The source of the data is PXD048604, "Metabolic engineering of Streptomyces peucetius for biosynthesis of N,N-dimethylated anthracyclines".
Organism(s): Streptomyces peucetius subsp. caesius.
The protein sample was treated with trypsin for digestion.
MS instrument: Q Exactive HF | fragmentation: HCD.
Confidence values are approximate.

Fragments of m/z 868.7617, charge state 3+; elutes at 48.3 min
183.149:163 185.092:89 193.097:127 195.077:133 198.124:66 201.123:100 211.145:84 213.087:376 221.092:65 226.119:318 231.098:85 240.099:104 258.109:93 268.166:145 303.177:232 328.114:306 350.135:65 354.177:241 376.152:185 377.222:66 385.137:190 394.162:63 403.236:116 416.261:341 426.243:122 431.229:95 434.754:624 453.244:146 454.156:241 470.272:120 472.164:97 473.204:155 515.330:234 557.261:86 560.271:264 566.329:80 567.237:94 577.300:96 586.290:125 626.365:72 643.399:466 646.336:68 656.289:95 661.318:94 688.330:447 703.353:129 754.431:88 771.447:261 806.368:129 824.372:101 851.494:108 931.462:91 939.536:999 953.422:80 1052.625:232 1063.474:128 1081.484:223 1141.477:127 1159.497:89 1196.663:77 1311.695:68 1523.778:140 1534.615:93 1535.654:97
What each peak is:
939.536  y8
434.754  y7(2+)
688.330  internal PLGYEQ
213.087  b2-18
416.261  y3
226.119  internal QP
328.114  internal PDD
560.271  internal PLGYE
771.447  y6
354.177  internal PQQ
515.330  y4
303.177  y2
1052.625  y9
1081.484  b9
385.137  internal PDDG
376.152  b3-18
183.149  internal PL-28
473.204  b4-18
453.244  internal PQQV
268.166  internal PLG
1523.778  y14
806.368  b7-18
1063.474  b9-18
193.097  internal GY-28
586.290  b5-18
426.243  y7-17(2+)
470.272  y8(2+)
240.099  internal EQ-18
824.372  b7
201.123  internal SL
472.164  internal PDDGS
431.229  internal YPLG
661.318  b6
1534.615  b14-18
258.109  internal EQ
231.098  b2
211.145  internal PL
953.422  b8
566.329  internal PQQVI
1196.663  y11
626.365  y5-17
1311.695  y12
198.124  internal QP-28
221.092  internal GY
350.135  internal GYE
394.162  b3
First choice: ETYPLGYEQPDDGSLAPQQVIQR, confident, 99%
Modifications: none | Monoisotopic mass: 2603.2504 Da | Share of listed intensity explained: 79% | Cleavages seen: 15 of 22 | Measured neutral mass: 2603.263 Da